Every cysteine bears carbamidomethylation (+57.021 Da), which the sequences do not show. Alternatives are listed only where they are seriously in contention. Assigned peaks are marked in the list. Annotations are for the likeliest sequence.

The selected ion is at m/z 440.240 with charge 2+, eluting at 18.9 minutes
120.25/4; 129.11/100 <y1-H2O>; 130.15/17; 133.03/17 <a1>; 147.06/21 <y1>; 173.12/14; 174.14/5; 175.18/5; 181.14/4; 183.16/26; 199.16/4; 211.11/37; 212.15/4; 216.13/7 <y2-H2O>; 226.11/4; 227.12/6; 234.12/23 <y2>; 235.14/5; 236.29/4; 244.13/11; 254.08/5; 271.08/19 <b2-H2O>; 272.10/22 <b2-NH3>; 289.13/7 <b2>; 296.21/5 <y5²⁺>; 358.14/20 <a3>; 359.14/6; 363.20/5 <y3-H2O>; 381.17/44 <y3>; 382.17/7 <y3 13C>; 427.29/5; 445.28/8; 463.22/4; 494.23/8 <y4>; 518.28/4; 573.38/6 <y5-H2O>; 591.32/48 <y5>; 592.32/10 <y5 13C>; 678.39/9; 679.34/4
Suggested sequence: CKPIFSK (confident, 99%)
Mods: only the fixed ones; Chemical formula: C40H66N10O10S; Theoretical neutral mass: 878.4684 Da; Source protein: Eukaryotic translation initiation factor 2 subunit 3 (EIF2S3, P41091); Position in protein: 311-317; Cleavage: one end was not made by the enzyme

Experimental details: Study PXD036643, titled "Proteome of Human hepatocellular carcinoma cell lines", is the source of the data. organism=Homo sapiens. Recorded for this sample: run type: fraction series; strain: HCCLM3; material: cultured cells; health: hepatocellular carcinoma; medium: DMEM with 10% fetal bovine serum; extract: whole-cell lysate tryptic peptides, high-pH reversed-phase fractionated; fraction: 4. The digestion used trypsin. The measurements used Q Exactive HF as the mass spectrometer and HCD for fragmentation. Fragment masses are of low resolution, good to about 0.5 m/z.